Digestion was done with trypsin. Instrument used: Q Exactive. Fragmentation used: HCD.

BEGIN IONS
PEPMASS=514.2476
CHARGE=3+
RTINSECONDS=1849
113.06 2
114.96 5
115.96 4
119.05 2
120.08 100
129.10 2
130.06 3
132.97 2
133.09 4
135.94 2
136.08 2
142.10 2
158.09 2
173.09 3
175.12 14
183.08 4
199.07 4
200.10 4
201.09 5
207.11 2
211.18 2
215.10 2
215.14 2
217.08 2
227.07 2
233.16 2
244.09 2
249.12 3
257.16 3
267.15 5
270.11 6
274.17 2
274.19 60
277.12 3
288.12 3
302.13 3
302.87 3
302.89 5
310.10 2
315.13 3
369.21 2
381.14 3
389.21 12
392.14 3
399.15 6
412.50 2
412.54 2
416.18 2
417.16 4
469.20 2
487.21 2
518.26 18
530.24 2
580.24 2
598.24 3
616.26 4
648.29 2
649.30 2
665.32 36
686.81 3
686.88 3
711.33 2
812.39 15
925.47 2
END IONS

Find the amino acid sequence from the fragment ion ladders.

The precursor at m/z 514.2476 with charge 3+ has a neutral mass of 1539.721 Da.

Starting from water plus a proton (19.018), the y series reads from the C-terminus:
y1 175.12: +156.10 = R
y2 274.19: +99.07 = V
y3 389.21: +115.02 = D
y4 518.26: +129.05 = E
y5 665.32: +147.06 = F
y6 812.39: +147.07 = F
y7 925.47: +113.08 = L/I
From: last y ion; to: whole peptide (MH+); difference: 615.26 = a stretch that the mass alone does not identify

b ladder from the N-terminus, baseline proton = 1.007:
b2 200.10: +199.09 = perhaps A + Q (order unknown)
b3 315.13: +115.03 = D
b4 416.18: +101.05 = T
b5 487.21: +71.03 = A
b6 616.26: +129.05 = E

Result: [199.09 Da]DTAELFFEDVR, incomplete where a mass is shown. L = Leu or Ile.

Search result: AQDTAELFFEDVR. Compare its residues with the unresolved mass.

Gap 199.09 -> AQ (199.096)
Calculated mass 1539.721 Da; observed 1539.721 Da.

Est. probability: 0.99
Identified fragments: 120.08 immonium F; 158.09 y(1)-NH3+; 173.09 internal TA; 175.12 y(1)+; 183.08 b(2)-NH3+; 199.07 internal DT-H2O; 200.10 b(2)+; 201.09 internal AE; 215.10 internal DV; 217.08 internal DT; 244.09 internal QD; 249.12 internal FE-CO; 257.16 y(2)-NH3+; 270.11 internal DTA-H2O; 274.19 y(2)+; 277.12 internal FE; 288.12 internal DTA; 302.13 internal TAE; 315.13 b(3)+; 389.21 y(3)+; 392.14 internal FED; 399.15 b(4)-NH3+; 416.18 b(4)+; 417.16 internal DTAE; 469.20 b(5)-H2O+; 487.21 b(5)+; 518.26 y(4)+; 598.24 b(6)-H2O+; 616.26 b(6)+; 648.29 y(5)-NH3+; 665.32 y(5)+; 711.33 b(7)-H2O+; 812.39 y(6)+; 925.47 y(7)+